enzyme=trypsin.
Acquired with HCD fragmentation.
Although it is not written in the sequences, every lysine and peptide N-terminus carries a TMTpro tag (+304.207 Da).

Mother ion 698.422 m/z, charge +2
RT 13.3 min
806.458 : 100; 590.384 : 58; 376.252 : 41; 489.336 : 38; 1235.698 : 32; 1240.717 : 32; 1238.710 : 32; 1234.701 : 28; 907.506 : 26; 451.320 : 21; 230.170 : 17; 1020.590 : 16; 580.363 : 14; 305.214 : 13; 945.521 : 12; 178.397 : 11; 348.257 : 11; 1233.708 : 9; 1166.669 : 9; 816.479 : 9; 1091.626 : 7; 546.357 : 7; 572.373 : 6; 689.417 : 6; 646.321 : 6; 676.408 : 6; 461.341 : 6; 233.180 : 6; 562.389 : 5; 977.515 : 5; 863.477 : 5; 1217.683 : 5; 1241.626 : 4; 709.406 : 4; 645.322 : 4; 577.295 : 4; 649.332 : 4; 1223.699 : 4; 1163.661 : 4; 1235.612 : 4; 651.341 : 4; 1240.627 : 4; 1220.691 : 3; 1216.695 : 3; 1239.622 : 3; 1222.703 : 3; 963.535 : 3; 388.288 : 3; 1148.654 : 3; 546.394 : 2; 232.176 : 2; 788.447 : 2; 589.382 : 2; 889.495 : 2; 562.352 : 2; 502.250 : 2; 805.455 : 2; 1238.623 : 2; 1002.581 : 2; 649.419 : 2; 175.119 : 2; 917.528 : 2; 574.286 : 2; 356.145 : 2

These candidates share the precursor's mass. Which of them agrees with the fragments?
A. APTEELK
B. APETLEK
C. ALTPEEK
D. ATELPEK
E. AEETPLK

C; ALTPEEK. Count the b and y ions that match: 4 for A, 6 for B, 11 for C, 6 for D and 4 for E.

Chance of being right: 99%
Peaks accounted for: 451.320 y1, 580.363 y2, 709.406 y3, 806.458 y4, 907.506 y5, 1020.590 y6, 376.252 b1, 489.336 b2, 590.384 b3, 816.479 b5, 945.521 b6, 562.352 y2-H2O, 788.447 y4-H2O, 889.495 y5-H2O, 1002.581 y6-H2O, 572.373 b3-H2O, 348.257 a1, 461.341 a2, 562.389 a3, 917.528 a6, 689.417 precursor-H2O²⁺, 356.145 int(PEE), 305.214 tag ion